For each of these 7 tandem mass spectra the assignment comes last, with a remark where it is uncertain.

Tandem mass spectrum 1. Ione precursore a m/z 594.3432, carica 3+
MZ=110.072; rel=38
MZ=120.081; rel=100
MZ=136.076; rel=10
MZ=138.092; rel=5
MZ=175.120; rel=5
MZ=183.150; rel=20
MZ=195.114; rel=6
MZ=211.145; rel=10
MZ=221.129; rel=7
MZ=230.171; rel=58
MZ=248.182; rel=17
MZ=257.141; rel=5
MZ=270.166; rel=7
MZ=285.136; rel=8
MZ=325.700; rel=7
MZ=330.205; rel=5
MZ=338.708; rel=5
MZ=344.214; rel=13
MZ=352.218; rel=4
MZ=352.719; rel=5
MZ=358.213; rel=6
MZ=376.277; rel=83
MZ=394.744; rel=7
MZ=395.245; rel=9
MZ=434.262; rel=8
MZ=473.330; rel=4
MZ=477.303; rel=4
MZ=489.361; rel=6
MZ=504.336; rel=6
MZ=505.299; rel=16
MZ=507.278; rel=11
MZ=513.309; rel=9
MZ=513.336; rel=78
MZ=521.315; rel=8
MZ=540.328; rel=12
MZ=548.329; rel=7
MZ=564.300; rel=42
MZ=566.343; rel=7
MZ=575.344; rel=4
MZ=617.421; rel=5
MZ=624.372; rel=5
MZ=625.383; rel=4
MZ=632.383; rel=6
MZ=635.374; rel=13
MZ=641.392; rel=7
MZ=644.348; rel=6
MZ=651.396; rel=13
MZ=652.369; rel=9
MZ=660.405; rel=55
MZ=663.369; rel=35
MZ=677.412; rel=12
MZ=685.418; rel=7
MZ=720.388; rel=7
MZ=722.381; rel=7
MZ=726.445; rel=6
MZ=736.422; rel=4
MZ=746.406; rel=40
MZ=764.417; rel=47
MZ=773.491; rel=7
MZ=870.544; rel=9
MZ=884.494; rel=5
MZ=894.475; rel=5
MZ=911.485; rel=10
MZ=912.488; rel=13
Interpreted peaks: y1 +K[TMT6plex] = 376.277 | y2 +H = 513.336 | y3 +F = 660.405 | y4 +I = 773.491 | y5 +P = 870.544 | b1 +[TMT6plex]-N = 344.214 | b2 +Y = 507.278 | b3 +G = 564.300 | b4 +V = 663.369 | b5 +T = 764.417 | b6 +F = 911.485 | b5-18 = 746.406 | a4 = 635.374 | a5 = 736.422 | internal-PI-28 = 183.150 | internal-PI = 211.145 | internal-FH-28 = 257.141 | internal-FH = 285.136 | internal-FPI = 358.213 | imm(H) = 110.072 | imm(F) = 120.081 | imm(Y) = 136.076 | whole tag = 230.171
Top hit: [TMT6plex]-NYGVTFPIFHK[TMT6plex]
Confidence: confident, 99%
Mods: a TMT 6/10/11-plex tag on the N-terminus and a TMT 6/10/11-plex tag on K11 | Formula: C81[13C]8H131N17[15N]2O19 | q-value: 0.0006 | Observed mass: 1780.008 Da

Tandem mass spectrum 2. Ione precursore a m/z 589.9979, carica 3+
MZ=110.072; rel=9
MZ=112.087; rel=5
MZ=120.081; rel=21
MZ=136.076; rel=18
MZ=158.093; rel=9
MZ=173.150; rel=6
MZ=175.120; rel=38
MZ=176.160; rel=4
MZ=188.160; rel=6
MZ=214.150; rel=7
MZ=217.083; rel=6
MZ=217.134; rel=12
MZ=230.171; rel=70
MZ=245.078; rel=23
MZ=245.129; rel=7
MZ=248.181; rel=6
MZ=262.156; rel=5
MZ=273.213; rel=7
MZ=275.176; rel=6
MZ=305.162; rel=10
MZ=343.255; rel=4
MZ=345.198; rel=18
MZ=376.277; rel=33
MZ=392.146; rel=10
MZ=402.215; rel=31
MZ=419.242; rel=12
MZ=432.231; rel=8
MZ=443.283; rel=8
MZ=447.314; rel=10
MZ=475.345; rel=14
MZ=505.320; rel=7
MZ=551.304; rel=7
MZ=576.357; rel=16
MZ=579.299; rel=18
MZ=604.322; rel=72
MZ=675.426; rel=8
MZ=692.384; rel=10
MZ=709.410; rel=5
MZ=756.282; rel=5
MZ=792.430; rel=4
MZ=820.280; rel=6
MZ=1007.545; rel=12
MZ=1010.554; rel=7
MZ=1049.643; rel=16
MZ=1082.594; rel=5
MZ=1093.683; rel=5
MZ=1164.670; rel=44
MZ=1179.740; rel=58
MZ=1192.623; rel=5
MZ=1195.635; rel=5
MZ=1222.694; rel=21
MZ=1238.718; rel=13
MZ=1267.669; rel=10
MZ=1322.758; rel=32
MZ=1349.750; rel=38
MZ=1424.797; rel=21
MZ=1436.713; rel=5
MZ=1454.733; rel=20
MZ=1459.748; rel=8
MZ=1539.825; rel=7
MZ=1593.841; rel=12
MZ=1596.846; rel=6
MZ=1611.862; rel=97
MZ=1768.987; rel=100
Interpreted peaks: y1 +R = 175.120 | y3 +PF = 419.242 | y5 +GQ = 604.322 | b1 +[TMT6plex]-D = 345.198 | b2 +S = 432.231 | b3 +F = 579.299 | b4 +L = 692.384 | b5 +K[TMT6plex] = 1049.643 | b6 +D = 1164.670 | b8 +GQ = 1349.750 | y1-17 = 158.093 | y2-17 = 305.162 | y3-17 = 402.215 | a3 = 551.304 | imm(R-17) = 112.087 | imm(F) = 120.081 | whole tag = 230.171
Top hit: [TMT6plex]-DSFLK[TMT6plex]DGQPFR
Confidence: confident, 99%
Mods: a TMT 6/10/11-plex tag on the N-terminus and a TMT 6/10/11-plex tag on K5 | Formula: C75[13C]8H128N18[15N]2O22 | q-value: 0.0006 | Observed mass: 1766.972 Da

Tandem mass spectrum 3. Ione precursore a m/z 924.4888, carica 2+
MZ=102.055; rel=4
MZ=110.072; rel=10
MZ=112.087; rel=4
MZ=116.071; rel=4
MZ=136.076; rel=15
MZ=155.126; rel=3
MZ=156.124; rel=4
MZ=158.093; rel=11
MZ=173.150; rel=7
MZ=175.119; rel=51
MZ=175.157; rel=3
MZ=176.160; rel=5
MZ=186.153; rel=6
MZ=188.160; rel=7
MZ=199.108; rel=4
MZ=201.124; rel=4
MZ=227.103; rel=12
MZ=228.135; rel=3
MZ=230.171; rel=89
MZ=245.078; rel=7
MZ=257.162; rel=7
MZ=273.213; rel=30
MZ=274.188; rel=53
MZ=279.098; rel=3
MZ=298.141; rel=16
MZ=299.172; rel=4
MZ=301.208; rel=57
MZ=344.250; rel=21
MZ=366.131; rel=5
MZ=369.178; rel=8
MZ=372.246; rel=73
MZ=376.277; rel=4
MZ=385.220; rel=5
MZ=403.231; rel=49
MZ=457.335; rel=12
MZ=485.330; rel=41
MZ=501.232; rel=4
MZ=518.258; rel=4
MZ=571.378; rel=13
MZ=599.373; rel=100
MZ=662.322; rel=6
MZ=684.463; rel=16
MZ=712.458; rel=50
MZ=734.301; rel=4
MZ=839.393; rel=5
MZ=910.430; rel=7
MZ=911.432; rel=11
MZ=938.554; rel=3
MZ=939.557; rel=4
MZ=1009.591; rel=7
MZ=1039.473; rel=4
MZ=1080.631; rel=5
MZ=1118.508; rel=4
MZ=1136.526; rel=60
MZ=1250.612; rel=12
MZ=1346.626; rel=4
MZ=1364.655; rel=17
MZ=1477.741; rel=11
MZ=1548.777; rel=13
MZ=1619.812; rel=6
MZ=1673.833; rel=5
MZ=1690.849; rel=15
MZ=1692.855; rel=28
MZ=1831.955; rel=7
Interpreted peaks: y1 +R = 175.119 | y2 +V = 274.188 | y3 +E = 403.231 | y4 +D = 518.258 | y7 +ASY = 839.393 | y8 +A = 910.430 | y9 +E = 1039.473 | y10 +P = 1136.526 | b1 +[TMT6plex]-A = 301.208 | b2 +A = 372.246 | b3 +L = 485.330 | b4 +N = 599.373 | b5 +L = 712.458 | b7 +PE = 938.554 | b8 +A = 1009.591 | b9 +A = 1080.631 | y1-17 = 158.093 | y2-17 = 257.162 | y3-18 = 385.220 | y4-17 = 501.232 | y10-18 = 1118.508 | y12-17 = 1346.626 | a1 = 273.213 | a2 = 344.250 | a3 = 457.335 | a4 = 571.378 | a5 = 684.463 | internal-PE-28 = 199.108 | internal-PE = 227.103 | internal-LN = 228.135 | internal-DE = 245.078 | internal-YD = 279.098 | internal-PEA = 298.141 | internal-ALN = 299.172 | internal-SYD = 366.131 | internal-PEAA = 369.178 | imm(E) = 102.055 | imm(R-17) = 112.087 | imm(Y) = 136.076 | whole tag = 230.171 | b7+i = 939.557
Top hit: [TMT6plex]-AALNLPEAASYDEVR
Confidence: confident, 99%
Mods: a TMT 6/10/11-plex tag on the N-terminus | Formula: C78[13C]4H131N20[15N]O27 | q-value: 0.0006 | Observed mass: 1846.963 Da

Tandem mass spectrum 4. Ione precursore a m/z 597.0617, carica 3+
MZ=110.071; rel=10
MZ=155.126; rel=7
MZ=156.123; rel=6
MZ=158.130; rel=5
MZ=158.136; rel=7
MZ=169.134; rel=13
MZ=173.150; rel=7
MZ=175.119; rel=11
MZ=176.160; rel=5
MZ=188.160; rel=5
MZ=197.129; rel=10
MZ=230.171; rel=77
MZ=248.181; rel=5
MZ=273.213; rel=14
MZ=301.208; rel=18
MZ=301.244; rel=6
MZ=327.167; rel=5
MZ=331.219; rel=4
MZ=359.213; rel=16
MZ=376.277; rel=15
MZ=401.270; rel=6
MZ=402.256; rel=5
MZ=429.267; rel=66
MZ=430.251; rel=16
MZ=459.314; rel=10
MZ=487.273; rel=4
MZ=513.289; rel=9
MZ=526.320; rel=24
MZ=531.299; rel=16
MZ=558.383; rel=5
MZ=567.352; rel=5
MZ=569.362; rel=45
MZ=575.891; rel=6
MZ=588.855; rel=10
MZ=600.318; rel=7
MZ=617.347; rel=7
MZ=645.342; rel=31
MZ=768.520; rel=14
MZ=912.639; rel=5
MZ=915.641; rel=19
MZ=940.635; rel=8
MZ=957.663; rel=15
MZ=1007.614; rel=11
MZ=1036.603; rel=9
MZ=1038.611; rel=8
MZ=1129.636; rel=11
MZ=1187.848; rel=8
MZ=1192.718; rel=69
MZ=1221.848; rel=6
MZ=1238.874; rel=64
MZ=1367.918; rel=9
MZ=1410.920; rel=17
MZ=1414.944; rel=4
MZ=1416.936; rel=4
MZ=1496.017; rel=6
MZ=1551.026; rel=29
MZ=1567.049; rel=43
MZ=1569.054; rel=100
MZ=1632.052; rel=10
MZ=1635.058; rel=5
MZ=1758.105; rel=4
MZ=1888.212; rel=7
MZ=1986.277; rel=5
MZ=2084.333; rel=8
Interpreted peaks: y1 +K[TMT6plex] = 376.277 | b4 = 957.663 | y2-64 = 459.314 | y3-64 = 558.383 | y5-64 = 768.520 | b4-17 = 940.635 | b6-17(2+) = 575.891 | whole tag = 230.171
Top hit: [TMT6plex]-K[TMT6plex]LTRPLVM[Oxidation]K[TMT6plex]
Confidence: leaning, 65%
Observed mass: 1788.163 Da

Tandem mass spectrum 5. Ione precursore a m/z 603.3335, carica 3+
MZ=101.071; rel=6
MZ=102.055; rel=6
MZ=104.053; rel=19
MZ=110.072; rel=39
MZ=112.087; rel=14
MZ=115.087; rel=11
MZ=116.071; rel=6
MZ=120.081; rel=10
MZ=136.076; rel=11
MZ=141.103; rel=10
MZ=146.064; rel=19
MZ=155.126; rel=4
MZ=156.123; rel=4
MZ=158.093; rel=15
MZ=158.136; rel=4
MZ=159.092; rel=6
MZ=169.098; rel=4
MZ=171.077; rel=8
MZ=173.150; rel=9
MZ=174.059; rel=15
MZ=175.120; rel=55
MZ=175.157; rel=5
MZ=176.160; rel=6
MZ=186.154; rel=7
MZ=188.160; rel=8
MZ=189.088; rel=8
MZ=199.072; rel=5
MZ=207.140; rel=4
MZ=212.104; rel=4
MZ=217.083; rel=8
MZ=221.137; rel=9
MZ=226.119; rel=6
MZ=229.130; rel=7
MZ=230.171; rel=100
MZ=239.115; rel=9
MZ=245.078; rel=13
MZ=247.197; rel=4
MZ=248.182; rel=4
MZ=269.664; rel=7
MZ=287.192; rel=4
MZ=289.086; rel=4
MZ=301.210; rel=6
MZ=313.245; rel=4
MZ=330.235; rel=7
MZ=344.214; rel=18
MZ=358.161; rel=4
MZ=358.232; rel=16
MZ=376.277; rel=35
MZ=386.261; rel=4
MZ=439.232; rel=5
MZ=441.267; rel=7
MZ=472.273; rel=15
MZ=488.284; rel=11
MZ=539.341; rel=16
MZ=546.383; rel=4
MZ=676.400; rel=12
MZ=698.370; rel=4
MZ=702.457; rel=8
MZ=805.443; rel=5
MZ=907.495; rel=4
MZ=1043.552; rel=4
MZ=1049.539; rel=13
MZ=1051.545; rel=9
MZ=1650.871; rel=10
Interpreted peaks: y1 +R = 175.120 | b1 +[TMT6plex]-Q = 358.232 | b2 +N = 472.273 | b4 +PE = 698.370 | y1-17 = 158.093 | y2-17 = 229.130 | a1 = 330.235 | imm(Q) = 101.071 | imm(E) = 102.055 | imm(M) = 104.053 | imm(R-17) = 112.087 | imm(F) = 120.081 | whole tag = 230.171
Top hit: [TMT6plex]-QNPEMFK[TMT6plex]QTAR
Confidence: fairly confident, 90%
Mods: a TMT 6/10/11-plex tag on the N-terminus and a TMT 6/10/11-plex tag on K7 | Formula: C73[13C]8H132N20[15N]2O22S | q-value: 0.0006 | Observed mass: 1806.979 Da

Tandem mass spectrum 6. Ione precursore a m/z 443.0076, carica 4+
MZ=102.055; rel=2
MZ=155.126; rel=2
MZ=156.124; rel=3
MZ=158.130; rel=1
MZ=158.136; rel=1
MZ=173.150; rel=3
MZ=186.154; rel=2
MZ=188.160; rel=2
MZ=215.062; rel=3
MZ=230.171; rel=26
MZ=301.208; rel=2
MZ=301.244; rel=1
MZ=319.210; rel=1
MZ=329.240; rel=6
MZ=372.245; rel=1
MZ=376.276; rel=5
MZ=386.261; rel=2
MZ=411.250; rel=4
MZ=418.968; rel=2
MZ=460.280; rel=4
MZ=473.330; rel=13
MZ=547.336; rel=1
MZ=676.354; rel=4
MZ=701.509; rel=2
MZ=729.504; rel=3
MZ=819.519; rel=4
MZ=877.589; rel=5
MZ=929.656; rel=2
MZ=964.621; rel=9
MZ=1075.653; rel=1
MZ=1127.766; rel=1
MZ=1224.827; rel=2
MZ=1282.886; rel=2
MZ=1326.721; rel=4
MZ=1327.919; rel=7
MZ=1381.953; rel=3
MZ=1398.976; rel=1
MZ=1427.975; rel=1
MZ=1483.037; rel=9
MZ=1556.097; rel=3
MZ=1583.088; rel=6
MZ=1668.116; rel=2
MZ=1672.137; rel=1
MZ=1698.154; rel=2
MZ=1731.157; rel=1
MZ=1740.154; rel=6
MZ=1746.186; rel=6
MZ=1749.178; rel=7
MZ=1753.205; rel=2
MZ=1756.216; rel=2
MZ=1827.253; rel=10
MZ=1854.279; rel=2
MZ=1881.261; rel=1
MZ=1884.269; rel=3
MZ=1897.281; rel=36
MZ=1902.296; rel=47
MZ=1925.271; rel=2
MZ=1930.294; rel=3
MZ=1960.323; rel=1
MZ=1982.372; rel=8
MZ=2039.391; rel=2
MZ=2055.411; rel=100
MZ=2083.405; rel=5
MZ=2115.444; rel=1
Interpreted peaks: y1 +K[TMT6plex] = 376.276 | y4 +GK[TMT6plex]S = 877.589 | y5 +S = 964.621 | y6(2+) +E = 547.336 | b1 +[TMT6plex]-V = 329.240 | b2 +M = 460.280 | b4 +TD = 676.354 | y6-18 = 1075.653 | a1 = 301.244 | imm(E) = 102.055 | whole tag = 230.171
Top hit: [TMT6plex]-VMTDESGK[TMT6plex]SK[TMT6plex]
Confidence: fairly confident, 90%
Mods: a TMT 6/10/11-plex tag on the N-terminus, a TMT 6/10/11-plex tag on K8 and a TMT 6/10/11-plex tag on K10 | Formula: C67[13C]12H136N15[15N]3O24S | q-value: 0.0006 | Observed mass: 1768.001 Da

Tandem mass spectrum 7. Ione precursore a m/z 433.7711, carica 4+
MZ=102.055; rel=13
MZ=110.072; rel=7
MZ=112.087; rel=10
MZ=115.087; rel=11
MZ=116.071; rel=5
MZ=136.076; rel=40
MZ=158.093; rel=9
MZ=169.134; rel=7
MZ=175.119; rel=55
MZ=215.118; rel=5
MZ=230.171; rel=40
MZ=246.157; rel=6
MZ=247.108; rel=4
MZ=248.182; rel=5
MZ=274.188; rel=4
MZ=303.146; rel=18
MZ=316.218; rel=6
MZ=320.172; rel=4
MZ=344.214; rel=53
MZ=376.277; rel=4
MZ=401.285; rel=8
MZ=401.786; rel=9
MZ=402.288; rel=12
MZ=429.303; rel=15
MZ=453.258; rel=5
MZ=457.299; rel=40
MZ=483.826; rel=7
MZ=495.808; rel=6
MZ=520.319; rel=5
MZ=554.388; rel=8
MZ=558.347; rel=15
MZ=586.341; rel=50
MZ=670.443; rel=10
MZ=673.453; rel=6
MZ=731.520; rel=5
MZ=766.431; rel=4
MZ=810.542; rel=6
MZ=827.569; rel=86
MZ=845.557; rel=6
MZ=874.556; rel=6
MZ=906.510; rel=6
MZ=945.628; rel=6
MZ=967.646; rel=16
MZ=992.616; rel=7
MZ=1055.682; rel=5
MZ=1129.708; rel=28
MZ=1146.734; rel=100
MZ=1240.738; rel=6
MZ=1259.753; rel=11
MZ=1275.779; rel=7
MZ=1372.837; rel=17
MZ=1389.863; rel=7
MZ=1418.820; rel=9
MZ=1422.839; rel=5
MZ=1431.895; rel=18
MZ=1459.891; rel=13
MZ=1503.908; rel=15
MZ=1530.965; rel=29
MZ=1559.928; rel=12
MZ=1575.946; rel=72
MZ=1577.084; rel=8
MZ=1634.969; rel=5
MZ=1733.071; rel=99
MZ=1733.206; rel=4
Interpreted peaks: y1 +R = 175.119 | y2 +V = 274.188 | y5 +PVK[TMT6plex] = 827.569 | y7 +YR = 1146.734 | y8 +E = 1275.779 | b1 +[TMT6plex]-N = 344.214 | b2 +L = 457.299 | b3 +E = 586.341 | b5(2+) +YR = 453.258 | y1-17 = 158.093 | y5-17 = 810.542 | y6-17(2+) = 483.826 | y7-17 = 1129.708 | a1 = 316.218 | a2 = 429.303 | a3 = 558.347 | internal-YR = 320.172 | internal-PVK[TMT6plex] = 554.388 | imm(E) = 102.055 | imm(R-17) = 112.087 | imm(Y) = 136.076 | whole tag = 230.171
Top hit: [TMT6plex]-NLEYRPVK[TMT6plex]VR
Confidence: confident, 99%
Mods: a TMT 6/10/11-plex tag on the N-terminus and a TMT 6/10/11-plex tag on K8 | Formula: C73[13C]8H136N20[15N]2O19 | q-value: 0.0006 | Observed mass: 1731.055 Da

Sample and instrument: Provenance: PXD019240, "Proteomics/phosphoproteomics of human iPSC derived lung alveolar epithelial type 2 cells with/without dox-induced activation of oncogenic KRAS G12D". The sample is from Homo sapiens. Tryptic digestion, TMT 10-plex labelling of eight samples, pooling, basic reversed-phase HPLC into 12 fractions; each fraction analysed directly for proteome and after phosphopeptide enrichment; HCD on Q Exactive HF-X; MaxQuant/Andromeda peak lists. Protein cleavage by trypsin. Which instrument? Q Exactive HF-X. Fragment peaks have been charge-reduced to 1+ wherever their charge could be determined.